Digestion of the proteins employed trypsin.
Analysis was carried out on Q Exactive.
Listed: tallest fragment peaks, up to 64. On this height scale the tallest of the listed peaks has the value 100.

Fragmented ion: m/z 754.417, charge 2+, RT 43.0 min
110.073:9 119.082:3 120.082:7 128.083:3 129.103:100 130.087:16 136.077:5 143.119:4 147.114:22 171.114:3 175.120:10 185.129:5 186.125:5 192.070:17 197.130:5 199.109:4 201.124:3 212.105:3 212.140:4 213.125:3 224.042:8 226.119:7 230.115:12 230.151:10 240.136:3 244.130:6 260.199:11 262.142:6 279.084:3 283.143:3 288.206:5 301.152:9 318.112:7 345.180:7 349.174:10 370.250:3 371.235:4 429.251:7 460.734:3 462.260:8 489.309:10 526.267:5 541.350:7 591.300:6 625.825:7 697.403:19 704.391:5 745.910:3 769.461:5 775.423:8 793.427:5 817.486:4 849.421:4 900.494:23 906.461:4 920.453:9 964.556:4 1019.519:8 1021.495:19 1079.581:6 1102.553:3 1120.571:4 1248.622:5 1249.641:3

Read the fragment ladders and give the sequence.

Precursor at m/z 754.417 and 2+, hence neutral mass 1506.819 Da.

y series (read from the C-terminus; start 19.018, water plus a proton):
y1 147.114: +128.096 = K
y2 260.199: +113.085 = L/I
y4 489.309: +229.110 = a gap, perhaps Q + T
y ion 817.486: +328.177 = a gap (residues unknown)
y ion 964.556: +147.070 = F
y ion 1079.581: +115.025 = D
From: last y ion; to: whole peptide (MH+); difference: 428.25 = a gap (residues unknown)

b-ion series, N-terminus onward, starting at 1.007 (a proton):
b2 186.125: +185.118 = a gap, perhaps G + K
b3 301.152: +115.027 = D
b4 429.251: +128.099 = K
b ion 849.421: +420.170 = a gap (residues unknown)
b ion 920.453: +71.032 = A
b ion 1019.519: +99.066 = V
b ion 1120.571: +101.052 = T
b ion 1248.622: +128.051 = Q
(MH+ - H2O) less the final b ion: 241.19 = a gap, perhaps K + L/I

Joining the ladders at b 849.421 and y 817.486: 158.07 = a gap, perhaps A + S, or G + T

What the steps support is <gap 185.118>DKDF<gap 158.07>AVTQLK; they leave the rest open. I and L are not distinguished.

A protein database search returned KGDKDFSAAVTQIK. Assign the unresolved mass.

- KG: calculated 185.116, observed 185.118
- SA: calculated 158.069, observed 158.07
Total: 1506.804 Da calculated, 1506.819 Da from the precursor.

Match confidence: near certain, 99%
Ions assigned: immonium F 120.082, y1-H2O 129.103, y1-NH3 130.087, y1 147.114, b2 186.125, internal-SAA-H2O 212.105, internal-SAA 230.115, y2 260.199, b3-H2O 283.143, b3 301.152, y3-H2O 370.250, y3-NH3 371.235, b4 429.251, b9++ 460.734, y4 489.309, b5-H2O 526.267, parent-NH3++ 745.910, y8 817.486, b8 849.421, b9 920.453, y9 964.556, b10 1019.519, y10 1079.581, b11-H2O 1102.553, b11 1120.571, b12 1248.622